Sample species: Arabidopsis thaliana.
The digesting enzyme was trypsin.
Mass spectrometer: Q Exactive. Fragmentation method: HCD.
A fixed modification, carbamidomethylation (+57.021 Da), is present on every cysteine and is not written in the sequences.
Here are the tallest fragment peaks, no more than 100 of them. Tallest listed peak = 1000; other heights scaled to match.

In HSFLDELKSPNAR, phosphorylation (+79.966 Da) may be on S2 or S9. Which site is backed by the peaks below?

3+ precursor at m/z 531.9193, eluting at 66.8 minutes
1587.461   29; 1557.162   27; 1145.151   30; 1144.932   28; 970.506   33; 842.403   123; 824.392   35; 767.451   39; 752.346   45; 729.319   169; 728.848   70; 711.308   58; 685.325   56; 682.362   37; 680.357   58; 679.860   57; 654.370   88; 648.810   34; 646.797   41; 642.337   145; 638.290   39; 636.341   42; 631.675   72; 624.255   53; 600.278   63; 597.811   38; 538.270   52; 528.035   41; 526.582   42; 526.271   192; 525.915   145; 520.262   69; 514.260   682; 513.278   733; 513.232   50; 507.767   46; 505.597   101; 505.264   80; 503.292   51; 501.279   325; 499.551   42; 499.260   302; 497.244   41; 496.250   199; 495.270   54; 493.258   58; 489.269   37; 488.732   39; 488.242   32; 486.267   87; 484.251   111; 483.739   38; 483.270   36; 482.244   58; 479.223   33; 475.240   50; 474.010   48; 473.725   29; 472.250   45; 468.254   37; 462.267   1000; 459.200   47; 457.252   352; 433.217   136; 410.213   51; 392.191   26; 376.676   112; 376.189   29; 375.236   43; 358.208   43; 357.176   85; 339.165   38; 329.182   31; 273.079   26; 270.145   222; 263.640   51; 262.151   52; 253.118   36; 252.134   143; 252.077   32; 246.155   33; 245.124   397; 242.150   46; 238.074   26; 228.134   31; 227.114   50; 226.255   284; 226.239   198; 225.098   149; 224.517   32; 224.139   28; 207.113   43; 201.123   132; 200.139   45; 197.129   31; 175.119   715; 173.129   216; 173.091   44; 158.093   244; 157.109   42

Site: S9. Peptide: HSFLDELKS[Phospho]PNAR. The evidence from b2 at 225.098, y7^2 at 433.217 and b6 at 729.319 fits S9 and not S2.

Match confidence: very high, 99%
What each peak is:
175.119  y1
246.155  y2
457.252  y4
624.255  y5
752.346  y6
376.676  y6^2
433.217  y7^2
685.325  y11^2
728.848  y12^2
225.098  b2
600.278  b5
729.319  b6
842.403  b7
970.506  b8
157.109  y1-H2O
158.093  y1-NH3
526.271  y5-H3PO4
263.640  y5-H3PO4^2
654.370  y6-H3PO4
767.451  y7-H3PO4
488.732  y8-H2O^2
636.341  y11-H3PO4^2
679.860  y12-H3PO4^2
711.308  b6-H2O
824.392  b7-H2O
520.262  b9-H3PO4^2
499.260  prec-H3PO4^3
525.915  prec-H2O^3
376.189  internal-FLD
680.357  y12-H3PO4^2 13C